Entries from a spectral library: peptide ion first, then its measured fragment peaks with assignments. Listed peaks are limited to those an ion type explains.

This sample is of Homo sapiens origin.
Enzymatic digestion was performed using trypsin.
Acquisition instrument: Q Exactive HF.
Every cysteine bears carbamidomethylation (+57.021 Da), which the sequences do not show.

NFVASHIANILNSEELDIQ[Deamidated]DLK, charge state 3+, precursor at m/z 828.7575
199.179:171 IL-CO internal
200.139:84 NI-CO internal
201.122:296 LD-CO internal
215.138:125 EL-CO internal
227.176:129 IL internal
228.135:113 NI internal
229.118:104 LD internal
234.124:421 a2
243.133:88 EL internal
251.150:90 HI internal
260.195:134 y2
262.119:333 b2
361.187:135 b3
375.222:134 y3
504.265:93 y4
617.352:111 y5
656.318:95 b6
732.382:148 y6
769.392:287 b7
840.433:364 b8
845.457:305 y7
954.479:999 b9
956.495:142 y8-H2O
974.497:468 y8
1067.553:832 b10
1103.553:304 y9
1180.637:160 b11
1190.585:413 y10
1287.589:165 y11-NH3
1294.691:119 b12
1304.619:609 y11
ID confidence: 0.99

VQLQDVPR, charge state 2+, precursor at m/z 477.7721
70.066:411 Imm-P
72.081:999 Imm-V
84.045:88 Imm-Q-NH3
86.097:592 Imm-L/I
88.040:18 Imm-D
101.072:21 Imm-Q
175.119:215 y1
200.140:81 a2
211.108:98 b2-NH3
228.134:259 b2
255.144:23 y2-NH3
272.173:113 y2
371.240:133 y3
419.232:44 y7-H2O++
451.268:98 b4-H2O
486.267:75 y4
614.323:136 y5
727.412:251 y6
ID confidence: 0.99